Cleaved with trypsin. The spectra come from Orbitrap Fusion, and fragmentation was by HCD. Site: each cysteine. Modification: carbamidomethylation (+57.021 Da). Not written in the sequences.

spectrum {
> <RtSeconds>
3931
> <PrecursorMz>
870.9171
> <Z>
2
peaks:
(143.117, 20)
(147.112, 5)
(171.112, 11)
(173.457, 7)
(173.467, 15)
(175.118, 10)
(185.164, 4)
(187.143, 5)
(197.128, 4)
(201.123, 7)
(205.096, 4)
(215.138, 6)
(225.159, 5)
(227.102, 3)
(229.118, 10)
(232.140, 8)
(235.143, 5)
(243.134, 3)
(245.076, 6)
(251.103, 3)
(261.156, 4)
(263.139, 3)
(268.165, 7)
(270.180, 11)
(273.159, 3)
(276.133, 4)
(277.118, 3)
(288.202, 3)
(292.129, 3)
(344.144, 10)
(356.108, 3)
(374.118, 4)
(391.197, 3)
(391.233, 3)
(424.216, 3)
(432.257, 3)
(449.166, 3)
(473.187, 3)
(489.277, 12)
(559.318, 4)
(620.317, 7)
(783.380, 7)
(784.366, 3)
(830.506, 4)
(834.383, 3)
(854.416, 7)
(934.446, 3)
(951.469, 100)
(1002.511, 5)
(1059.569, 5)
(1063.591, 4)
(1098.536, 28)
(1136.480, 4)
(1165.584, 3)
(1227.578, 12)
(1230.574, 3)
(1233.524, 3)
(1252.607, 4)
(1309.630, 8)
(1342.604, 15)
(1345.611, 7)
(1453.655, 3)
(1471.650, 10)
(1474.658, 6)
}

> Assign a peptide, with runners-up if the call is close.
GIVEDEFPAYMGSIGR, 99%

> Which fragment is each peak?
a2 143.117, b2 171.112, y1 175.118, int. SI 201.123, int. VE 229.118, y2 232.140, int. ED 245.076, b3 270.180, int. EF 277.118, int. VED 344.144, int. EDE-H2O 356.108, int. EDE 374.118, y4 432.257, int. VEDE 473.187, y5 489.277, y6 620.317, y7 783.380, y8 854.416, y9-NH3 934.446, y9 951.469, y10 1098.536, y11 1227.578, y12 1342.604, y13 1471.650

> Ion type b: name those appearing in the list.
b2 and b3.